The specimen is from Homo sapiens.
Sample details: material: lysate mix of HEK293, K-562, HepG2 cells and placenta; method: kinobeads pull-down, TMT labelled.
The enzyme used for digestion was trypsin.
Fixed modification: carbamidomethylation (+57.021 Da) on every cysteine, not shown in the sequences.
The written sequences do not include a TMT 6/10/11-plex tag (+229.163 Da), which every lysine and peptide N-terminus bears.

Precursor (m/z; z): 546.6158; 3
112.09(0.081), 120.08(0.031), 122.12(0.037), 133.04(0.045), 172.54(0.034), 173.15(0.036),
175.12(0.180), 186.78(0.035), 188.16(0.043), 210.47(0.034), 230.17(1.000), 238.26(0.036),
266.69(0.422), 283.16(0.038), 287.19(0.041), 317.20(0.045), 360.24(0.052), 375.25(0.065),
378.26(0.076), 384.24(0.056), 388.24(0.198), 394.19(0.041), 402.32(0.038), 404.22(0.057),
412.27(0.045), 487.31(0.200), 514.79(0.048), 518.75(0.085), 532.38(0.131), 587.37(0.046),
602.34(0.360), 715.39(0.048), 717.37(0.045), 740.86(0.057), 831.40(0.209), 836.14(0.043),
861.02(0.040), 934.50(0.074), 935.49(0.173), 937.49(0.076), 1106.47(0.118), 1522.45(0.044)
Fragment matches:
175.12  y(1)+
532.38  y(2)+
266.69  y(2)++
404.22  y(4)++
518.75  y(6)++
317.20  b(1)+
388.24  b(2)+
487.31  b(3)+
602.34  b(4)+
831.40  b(6)+
1106.47  b(8)+
360.24  a(2)+
112.09  R-NH3 immonium
133.04  C(cam) immonium
230.17  whole tag
Suggested sequence: SAVDNDCDKR 99%
Calculated monoisotopic mass: 1636.8245 Da
Precursor error: +0.7 ppm
Cleavages seen: 7 of 9
Source protein: Mitogen-activated protein kinase 6 (MAPK6, Q16659)
Position in protein: 36-45
Taxon: Homo sapiens
Specificity: one end was not made by the enzyme
Order not shown by the fragments: N5-D6, C7-D8